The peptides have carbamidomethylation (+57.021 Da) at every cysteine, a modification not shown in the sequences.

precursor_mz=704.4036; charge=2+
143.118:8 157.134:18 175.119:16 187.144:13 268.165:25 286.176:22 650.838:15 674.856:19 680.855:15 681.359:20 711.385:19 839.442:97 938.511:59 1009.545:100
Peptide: ALTIAVGALFFER
ID confidence: 0.99
Modified residues: none; Chemical formula: C67H106N16O17; Precursor error: +0.3 ppm; Matched intensity: 80%; Backbone bonds with an ion: 6 of 12; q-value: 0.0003; Termini: one end was not made by the enzyme; Order not fixed by the main ion series: A1-T3, G7-A8, L9-E12
Explained peaks: 1009.55 is y9 | 839.44 is y7 | 938.51 is y8 | 268.17 is b3-H2O | 286.18 is b3 | 711.39 is y5 | 157.13 is a2 | 175.12 is y1

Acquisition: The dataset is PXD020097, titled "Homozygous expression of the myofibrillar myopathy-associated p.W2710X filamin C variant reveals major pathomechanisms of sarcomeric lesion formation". Sample species: Mus musculus. The sample: material: soleus muscle fiber sarcoplasm, laser-microdissected; extract: tryptic digest. Digest: trypsin. Analysis was carried out on Q Exactive.